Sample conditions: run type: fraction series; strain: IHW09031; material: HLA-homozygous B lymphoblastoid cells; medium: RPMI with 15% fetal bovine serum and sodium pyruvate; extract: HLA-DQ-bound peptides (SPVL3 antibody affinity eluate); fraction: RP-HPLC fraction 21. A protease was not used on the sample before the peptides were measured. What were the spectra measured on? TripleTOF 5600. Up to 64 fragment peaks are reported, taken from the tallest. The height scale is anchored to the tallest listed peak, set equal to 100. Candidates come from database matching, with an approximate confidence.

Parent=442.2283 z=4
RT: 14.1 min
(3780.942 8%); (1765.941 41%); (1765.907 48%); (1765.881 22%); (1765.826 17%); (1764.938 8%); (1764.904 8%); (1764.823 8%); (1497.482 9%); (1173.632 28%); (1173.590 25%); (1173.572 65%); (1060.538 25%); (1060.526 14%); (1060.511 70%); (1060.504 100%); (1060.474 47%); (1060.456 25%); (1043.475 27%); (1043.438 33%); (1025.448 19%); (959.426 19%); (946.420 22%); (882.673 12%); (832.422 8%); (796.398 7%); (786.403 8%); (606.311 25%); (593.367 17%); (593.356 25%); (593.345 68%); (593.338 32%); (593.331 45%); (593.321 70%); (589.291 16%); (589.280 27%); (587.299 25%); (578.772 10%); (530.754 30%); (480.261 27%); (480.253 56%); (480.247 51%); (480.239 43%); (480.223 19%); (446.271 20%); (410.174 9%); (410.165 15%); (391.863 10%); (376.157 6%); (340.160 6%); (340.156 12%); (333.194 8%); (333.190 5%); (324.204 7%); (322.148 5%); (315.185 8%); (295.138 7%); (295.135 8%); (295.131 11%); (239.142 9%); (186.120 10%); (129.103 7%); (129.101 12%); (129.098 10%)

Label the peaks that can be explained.
y2 +FE: 295.131
y4 +GK: 480.247
y5 +L: 593.331
y10++: 589.291
b5: 589.280
b5++: 295.138
b7 +KD: 832.422
b8 +N: 946.420
b9 +N: 1060.474
b9++: 530.754
b10 +L: 1173.572
b10++: 587.299
b10+++: 391.863
b3-NH3: 340.160
b9-NH3: 1043.475
b10-NH3++: 578.772
p: 1765.907
int(GKF): 333.194
int(LGKF): 446.271

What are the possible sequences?
ERAMTKDNNLLGKFE - 99%

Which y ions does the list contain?
y2, y4, y5 and y10.